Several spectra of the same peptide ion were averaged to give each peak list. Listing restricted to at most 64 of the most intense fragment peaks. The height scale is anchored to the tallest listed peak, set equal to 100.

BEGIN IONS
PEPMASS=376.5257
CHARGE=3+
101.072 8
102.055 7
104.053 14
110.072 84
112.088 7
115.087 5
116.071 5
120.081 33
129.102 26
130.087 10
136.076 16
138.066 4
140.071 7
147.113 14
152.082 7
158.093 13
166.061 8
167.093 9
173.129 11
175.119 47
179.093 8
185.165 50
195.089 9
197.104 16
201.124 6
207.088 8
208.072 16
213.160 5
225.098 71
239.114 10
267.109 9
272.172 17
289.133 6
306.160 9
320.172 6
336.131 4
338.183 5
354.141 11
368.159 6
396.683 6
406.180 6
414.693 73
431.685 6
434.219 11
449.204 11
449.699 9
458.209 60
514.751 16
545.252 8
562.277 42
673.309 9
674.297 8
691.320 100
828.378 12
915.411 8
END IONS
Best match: VISHEQQMR [99%]
Modified residues: none
Chemical formula: C46H78N16O15S
Calculated monoisotopic mass: 1126.5553 Da
Bonds covered: 8 of 8
Protein: Uncharacterized protein YjjI (yjjI, P37342)
Protein positions: 505-513
Organism: Escherichia coli
Stretches of unproven order: none
Assigned peaks: y1+ at 175.119 | y2+ at 306.160 | y3+ at 434.219 | y4+ at 562.277 | y5+ at 691.320 | y6+ at 828.378 | y6++ at 414.693 | y7+ at 915.411 | y7++ at 458.209 | y8++ at 514.751 | b2+ at 213.160 | y1-NH3+ at 158.093 | y2-NH3+ at 289.133 | y4-NH3+ at 545.252 | y5-H2O+ at 673.309 | y5-NH3+ at 674.297 | y6-NH3++ at 406.180 | y7-H2O++ at 449.204 | y7-NH3++ at 449.699 | a2+ at 185.165 | int. IS-CO at 173.129 | int. SH-CO at 197.104 | int. IS at 201.124 | int. SH-H2O at 207.088 | int. SH at 225.098 | int. HE-CO at 239.114 | int. HE at 267.109 | int. ISH-H2O at 320.172 | int. SHE-H2O at 336.131 | int. ISH at 338.183 | int. SHE at 354.141 | Q immonium at 101.072 | E immonium at 102.055 | M immonium at 104.053 | H immonium at 110.072 | R-NH3 immonium at 112.088

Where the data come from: Sample organism: Escherichia coli. Precursors were fragmented using HCD.